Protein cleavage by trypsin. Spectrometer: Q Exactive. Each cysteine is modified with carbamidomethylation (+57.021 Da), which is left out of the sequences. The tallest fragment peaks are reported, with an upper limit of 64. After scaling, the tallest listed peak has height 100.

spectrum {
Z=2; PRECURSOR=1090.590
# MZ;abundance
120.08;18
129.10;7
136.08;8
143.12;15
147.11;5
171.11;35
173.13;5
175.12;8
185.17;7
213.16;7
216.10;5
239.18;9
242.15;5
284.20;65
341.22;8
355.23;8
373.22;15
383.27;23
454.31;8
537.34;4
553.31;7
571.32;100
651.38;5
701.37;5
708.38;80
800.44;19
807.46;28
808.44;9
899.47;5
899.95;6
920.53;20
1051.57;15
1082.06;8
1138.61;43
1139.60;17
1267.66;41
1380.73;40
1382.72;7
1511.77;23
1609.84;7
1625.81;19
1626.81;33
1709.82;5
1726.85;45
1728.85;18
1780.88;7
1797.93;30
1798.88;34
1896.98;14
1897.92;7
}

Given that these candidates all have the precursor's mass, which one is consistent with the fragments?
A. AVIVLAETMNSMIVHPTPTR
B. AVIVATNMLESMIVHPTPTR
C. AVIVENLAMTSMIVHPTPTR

AVIVATNMLESMIVHPTPTR, option B. In terms of matched b and y ions, the counts are 15 for A, 22 for B and 15 for C.

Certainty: almost certain, 99%
Ion assignments: 571.32: y5, 708.38: y6, 284.20: b3, 1726.85: y15, 1138.61: y10, 1267.66: y11, 1380.73: y12, 171.11: b2, 1626.81: y14 iso1, 1797.93: y16, 807.46: y7, 383.27: b4, 1511.77: y13, 920.53: y8, 800.44: b8, 1625.81: y14, 143.12: a2, 373.22: y3, 1051.57: y9, 1896.98: y17, 175.12: y1, 454.31: b5, 1082.06: precursor-NH3²⁺, 1609.84: b15, 185.17: internal-VI-CO, 213.16: internal-VI, 553.31: y5-H2O, 1780.88: y16-NH3, 899.47: y16²⁺, 216.10: internal-TN, 651.38: b7-H2O, 537.34: b6-H2O